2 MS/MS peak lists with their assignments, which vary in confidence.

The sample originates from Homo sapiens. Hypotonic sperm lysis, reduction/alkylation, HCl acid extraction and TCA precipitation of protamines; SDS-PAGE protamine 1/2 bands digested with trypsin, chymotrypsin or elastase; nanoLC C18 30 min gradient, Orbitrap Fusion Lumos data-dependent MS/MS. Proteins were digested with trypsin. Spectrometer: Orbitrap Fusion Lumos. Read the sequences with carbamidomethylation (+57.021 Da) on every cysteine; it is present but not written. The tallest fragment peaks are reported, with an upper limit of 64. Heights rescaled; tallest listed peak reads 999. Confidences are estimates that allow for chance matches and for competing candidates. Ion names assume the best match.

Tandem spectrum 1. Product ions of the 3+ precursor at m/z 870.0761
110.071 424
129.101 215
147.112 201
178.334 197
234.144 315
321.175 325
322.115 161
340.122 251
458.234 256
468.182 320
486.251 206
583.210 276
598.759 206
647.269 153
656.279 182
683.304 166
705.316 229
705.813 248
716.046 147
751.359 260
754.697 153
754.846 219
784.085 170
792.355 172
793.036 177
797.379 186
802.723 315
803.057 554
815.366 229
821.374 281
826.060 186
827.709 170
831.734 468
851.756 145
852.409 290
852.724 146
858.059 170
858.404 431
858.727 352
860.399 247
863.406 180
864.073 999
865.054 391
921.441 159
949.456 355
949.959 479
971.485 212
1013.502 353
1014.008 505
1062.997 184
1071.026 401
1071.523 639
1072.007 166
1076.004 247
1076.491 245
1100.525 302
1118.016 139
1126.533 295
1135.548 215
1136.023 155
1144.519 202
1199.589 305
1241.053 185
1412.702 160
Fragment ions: y1 +K (147.11), y2 +S (234.14), y3 +S (321.18), y4 +H (458.23), y8 (971.49), y8 2+ (486.25), y18 2+ (1071.52), y19 2+ +Q (1135.55), b18 2+ (1076.00), b19 2+ +H (1144.52), y1-H2O (129.10), y18-NH3 2+ (1063.00), y19-H2O 2+ (1126.53), b3-NH3 (322.12), b15-NH3 2+ (860.40), b19-NH3 2+ (1136.02), precursor-H2O 3+ (864.07), immonium H (110.07)
Putative IDs: {"NSHQNKGH[Oxidation]YQNVVDVREEHSSK": 0.30}

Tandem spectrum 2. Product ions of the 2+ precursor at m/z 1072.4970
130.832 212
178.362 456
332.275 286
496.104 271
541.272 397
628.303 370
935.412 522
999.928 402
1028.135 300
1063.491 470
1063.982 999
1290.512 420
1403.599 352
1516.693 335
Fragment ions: y4 (541.27), y5 +S (628.30), b12 (1290.51), b13 +L (1403.60), b14 +L (1516.69), b17 2+ +SHE (935.41), precursor-H2O 2+ (1063.49), precursor-NH3 2+ (1063.98)
Putative IDs: {"GESGQSTN[Deamidated]REQDLLSHEQK": 0.40, "GESGQSTNREQ[Deamidated]DLLSHEQK": 0.20, "GESGQ[Deamidated]STNREQDLLSHEQK": 0.20}
The doubt is over which residue is modified.